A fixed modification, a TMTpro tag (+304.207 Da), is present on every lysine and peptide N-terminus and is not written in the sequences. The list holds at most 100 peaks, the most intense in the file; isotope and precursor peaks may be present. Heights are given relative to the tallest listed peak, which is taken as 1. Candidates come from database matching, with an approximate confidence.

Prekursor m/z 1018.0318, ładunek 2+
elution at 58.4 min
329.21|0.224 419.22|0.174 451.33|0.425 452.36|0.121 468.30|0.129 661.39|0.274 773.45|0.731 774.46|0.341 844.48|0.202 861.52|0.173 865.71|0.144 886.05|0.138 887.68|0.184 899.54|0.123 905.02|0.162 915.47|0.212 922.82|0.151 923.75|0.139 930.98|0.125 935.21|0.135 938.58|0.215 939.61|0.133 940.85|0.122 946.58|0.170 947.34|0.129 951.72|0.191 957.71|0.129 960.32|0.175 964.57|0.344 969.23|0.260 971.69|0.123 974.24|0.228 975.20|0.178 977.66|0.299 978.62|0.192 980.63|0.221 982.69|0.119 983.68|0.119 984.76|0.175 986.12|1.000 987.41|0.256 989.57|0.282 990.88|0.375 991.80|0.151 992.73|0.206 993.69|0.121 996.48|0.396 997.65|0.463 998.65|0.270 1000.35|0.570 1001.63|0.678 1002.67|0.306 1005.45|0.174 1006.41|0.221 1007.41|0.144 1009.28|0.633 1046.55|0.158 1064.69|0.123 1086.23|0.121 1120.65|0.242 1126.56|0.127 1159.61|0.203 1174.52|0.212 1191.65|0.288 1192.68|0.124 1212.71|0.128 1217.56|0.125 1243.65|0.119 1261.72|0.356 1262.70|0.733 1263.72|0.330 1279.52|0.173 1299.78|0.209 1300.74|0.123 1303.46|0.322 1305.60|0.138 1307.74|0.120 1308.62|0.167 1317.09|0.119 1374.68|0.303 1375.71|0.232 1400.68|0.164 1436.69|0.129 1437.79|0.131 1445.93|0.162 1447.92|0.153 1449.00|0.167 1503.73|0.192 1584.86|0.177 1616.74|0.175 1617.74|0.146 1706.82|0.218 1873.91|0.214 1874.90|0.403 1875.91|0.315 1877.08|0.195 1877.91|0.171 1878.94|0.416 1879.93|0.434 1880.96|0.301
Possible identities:
#1 NLELSQMAAPAFEPGR: 0.99
Mods: only the fixed ones
Calculated monoisotopic mass: 2034.0529 Da
Error: -1.9 ppm
Protein: Exosome complex component RRP45 (EXOSC9, Q06265)
Residues: 79-94
Organism: Homo sapiens
Neutral mass: 2034.049 Da
Peptide ends: one end was not made by the enzyme
Ions assigned: 329.21 y3 | 773.45 y7 | 915.47 y9 | 1046.55 y10 | 1174.52 y11 | 1261.72 y12 | 1374.68 y13 | 1503.73 y14 | 1616.74 y15 | 419.22 b1 | 661.39 b3 | 861.52 b5 | 989.57 b6 | 1120.65 b7 | 1191.65 b8 | 1262.70 b9 | 1706.82 b13 | 1243.65 y12-H2O | 844.48 y8 or b5-NH3 | 1009.28 prec-H2O++ | 1192.68 b8 13C | 1263.72 b9 13C | 1375.71 y13 13C | 1617.74 y15 13C

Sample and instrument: The origin of the sample is Homo sapiens. Conditions of this sample: strain: HEK293T; material: cultured cells; extract: AHA-labelled newly synthesized proteins, streptavidin enrichment. Proteolytic enzyme: trypsin. Recorded with CID fragmentation (instrument: Orbitrap Fusion Lumos). Expect fragment mass errors of up to 0.5 m/z.